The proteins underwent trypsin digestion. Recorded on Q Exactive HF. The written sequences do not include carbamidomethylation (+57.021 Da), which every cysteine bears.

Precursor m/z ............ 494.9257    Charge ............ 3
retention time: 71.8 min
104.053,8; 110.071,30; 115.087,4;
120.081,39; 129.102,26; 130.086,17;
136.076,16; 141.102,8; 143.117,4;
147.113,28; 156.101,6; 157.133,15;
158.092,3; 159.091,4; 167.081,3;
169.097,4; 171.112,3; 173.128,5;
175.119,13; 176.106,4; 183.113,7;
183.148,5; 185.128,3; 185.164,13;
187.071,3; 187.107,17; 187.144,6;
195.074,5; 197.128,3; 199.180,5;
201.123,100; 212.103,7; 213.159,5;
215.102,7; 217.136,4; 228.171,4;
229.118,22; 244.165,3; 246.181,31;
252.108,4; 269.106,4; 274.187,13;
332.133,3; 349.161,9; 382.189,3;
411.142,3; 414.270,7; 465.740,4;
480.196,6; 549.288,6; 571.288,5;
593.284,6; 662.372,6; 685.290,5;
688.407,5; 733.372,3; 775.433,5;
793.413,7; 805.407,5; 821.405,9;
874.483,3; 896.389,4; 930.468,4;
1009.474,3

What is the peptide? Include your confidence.
DILPNHMISTDVK
Chance of being right: 0.99

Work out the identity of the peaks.
y1 (147.11); y2 (246.18); y5 (549.29); y6 (662.37); y7 (793.41); y8 (930.47); y8^2 (465.74); y10^2 (571.29); b2 (229.12); b7 (821.41); y1-H2O (129.10); y1-NH3 (130.09); y2-H2O (228.17); a2 (201.12); internal DV-CO (187.11); internal PN (212.10); internal DV (215.10); internal NH (252.11); internal HM (269.11); internal PNH (349.16); internal HMI (382.19); internal PNHMI (593.28); imm M (104.05); imm H (110.07)

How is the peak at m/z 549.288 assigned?
The ion observed at m/z 549.288 is y5. It represents the last 5 residues (STDVK), charge 1+.

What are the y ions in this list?
y1, y2, y5, y6, y7, y8 and y10.

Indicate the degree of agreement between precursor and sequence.
Calculated m/z 494.9255 implies an error of +0.3 ppm.

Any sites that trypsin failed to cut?
It has none.